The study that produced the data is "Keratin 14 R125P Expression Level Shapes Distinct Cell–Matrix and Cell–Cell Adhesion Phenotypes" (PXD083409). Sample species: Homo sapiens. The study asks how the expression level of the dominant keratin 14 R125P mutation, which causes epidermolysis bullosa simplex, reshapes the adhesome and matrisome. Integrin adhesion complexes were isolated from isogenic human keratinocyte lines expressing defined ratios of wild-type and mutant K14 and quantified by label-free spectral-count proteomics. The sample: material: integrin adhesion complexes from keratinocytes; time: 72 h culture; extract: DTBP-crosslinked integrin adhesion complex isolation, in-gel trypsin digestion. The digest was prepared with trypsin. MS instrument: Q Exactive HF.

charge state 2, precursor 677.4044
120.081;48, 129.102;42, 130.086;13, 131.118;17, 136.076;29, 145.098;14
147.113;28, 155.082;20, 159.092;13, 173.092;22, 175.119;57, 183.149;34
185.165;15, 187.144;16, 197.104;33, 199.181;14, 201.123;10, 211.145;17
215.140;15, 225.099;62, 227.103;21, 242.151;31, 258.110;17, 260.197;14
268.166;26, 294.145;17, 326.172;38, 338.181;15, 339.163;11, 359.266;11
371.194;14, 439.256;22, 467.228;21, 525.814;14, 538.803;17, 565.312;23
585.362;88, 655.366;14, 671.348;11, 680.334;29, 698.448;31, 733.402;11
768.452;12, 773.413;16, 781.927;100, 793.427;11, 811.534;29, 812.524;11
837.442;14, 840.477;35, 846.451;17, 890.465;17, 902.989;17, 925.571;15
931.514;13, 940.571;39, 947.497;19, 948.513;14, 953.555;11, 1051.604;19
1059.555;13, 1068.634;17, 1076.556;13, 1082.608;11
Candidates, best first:
1. ATLQEILPEVLK: 99%
PTMs: none; Elemental formula: C62H108N14O19; Calculated monoisotopic mass: 1352.7915 Da; Precursor mass error: +2.0 ppm; Bonds covered: 9 of 11; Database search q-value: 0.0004; Protein's organism: Homo sapiens; Residues the ladder does not order: A1-T2, P8-E9
Ion assignments: 129.10 (y1-H2O), 130.09 (y1-NH3), 145.10 (a2), 147.11 (y1), 155.08 (b2-H2O), 173.09 (b2), 260.20 (y2), 268.17 (b3-H2O), 326.17 (internal PEV), 359.27 (y3), 371.19 (internal LQE), 439.26 (internal LPEV), 525.81 (y9-H2O++), 585.36 (y5), 698.45 (y6), 811.53 (y7), 940.57 (y8), 1051.60 (y9-NH3), 1068.63 (y9)